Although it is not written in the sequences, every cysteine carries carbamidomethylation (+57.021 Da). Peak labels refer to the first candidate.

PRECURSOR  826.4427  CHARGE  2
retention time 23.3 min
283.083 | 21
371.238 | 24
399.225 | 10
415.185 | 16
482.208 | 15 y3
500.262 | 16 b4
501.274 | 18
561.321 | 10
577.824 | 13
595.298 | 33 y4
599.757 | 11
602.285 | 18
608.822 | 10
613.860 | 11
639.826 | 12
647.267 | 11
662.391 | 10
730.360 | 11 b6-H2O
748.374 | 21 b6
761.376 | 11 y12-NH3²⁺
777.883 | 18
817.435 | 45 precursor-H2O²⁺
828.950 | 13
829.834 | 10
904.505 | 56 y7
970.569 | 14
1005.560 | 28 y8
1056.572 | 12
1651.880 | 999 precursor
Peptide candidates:
1. LKEEFTPLVLFCR (90%)
Calculated monoisotopic mass: 1650.8803 Da
Error: -5.7 ppm
Protein: 4-hydroxy-3-methylbut-2-en-1-yl diphosphate synthase (flavodoxin) (ispG, B2UKT9)
Taxon: Akkermansia muciniphila
Precursor neutral mass: 1650.871 Da
Order taken from the database: L1-E4, P7-V9, F11-R13

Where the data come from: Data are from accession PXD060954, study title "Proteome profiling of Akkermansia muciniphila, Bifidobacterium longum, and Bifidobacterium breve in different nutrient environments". The biological source of the sample is Akkermansia muciniphila ATCC BAA-835. Experimental condition: strain: ATCC BAA-835; treatment: monoculture; medium: BHI base medium; material: cell pellet; time: 24 h. The protein sample was treated with trypsin for digestion. Recorded on timsTOF Pro.